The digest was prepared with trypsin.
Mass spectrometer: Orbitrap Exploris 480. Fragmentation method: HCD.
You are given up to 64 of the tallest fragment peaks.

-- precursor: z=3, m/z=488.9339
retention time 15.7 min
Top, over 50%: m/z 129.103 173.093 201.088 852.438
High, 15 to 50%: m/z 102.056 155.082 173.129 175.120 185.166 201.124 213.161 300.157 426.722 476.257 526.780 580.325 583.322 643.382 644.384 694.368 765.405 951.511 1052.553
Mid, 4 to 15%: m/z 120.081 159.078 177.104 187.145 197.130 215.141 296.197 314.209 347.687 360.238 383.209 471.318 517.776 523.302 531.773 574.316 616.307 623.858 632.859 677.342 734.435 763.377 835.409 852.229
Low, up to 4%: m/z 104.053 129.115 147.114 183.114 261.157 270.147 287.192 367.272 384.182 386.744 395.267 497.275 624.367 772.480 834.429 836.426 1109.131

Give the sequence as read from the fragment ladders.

Since the precursor at m/z 488.9339 has charge 3+, its neutral mass is 1463.780 Da.

y ions in order from the C-terminus, measured from water plus a proton (19.018):
y1 175.120: +156.102 = R
y3 360.238: +185.118 = possibly G + K
y4 523.302: +163.064 = Y
y5 580.325: +57.023 = G
y6 694.368: +114.043 = N
y7 765.405: +71.037 = A
y8 852.438: +87.033 = S
y9 951.511: +99.073 = V
y10 1052.553: +101.042 = T
From the final y ion to the full peptide (MH+): 412.23 = residues left unassigned

b ions, from the N-terminus, starting at a proton (1.007):
b2 201.088: +200.081 = possibly A + E, or C + P
b3 300.157: +99.069 = V

Across the two ladders, b 300.157 to the complement of y 1052.553: 113.08 = L/I

These singly charged ions give only part of the sequence: <200.081>VLTVSANGY<185.118>R. Any L could be I.

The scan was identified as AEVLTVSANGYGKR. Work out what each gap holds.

AE weighs 200.080, for the gap of 200.081.
GK weighs 185.116, for the gap of 185.118.
Calculated mass 1463.773 Da; observed 1463.780 Da.

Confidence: almost certain, 99%
Marked peaks: 102.056: Imm-E, 129.115: Imm-R, 159.078: int(SA), 173.093: a(2)+, 173.129: int(TV-CO), 175.120: y(1)+, 183.114: int(TV-H2O), 185.166: int(VL-CO), 187.145: int(LT-CO), 197.130: int(LT-H2O), 201.088: b(2)+, 201.124: int(TV), 213.161: int(VL), 215.141: int(LT), 296.197: int(VLT-H2O), 300.157: b(3)+, 314.209: int(VLT), 347.687: y(6)++, 360.238: y(3)+, 383.209: y(7)++, 426.722: y(8)++, 476.257: y(9)++, 517.776: y(10)-H2O++, 523.302: y(4)+, 526.780: y(10)++, 574.316: y(11)-H2O++, 580.325: y(5)+, 583.322: y(11)++, 623.858: y(12)-H2O++, 632.859: y(12)++, 677.342: y(6)-NH3+, 694.368: y(6)+, 765.405: y(7)+, 834.429: y(8)-H2O+, 835.409: y(8)-NH3+, 852.438: y(8)+, 951.511: y(9)+, 1052.553: y(10)+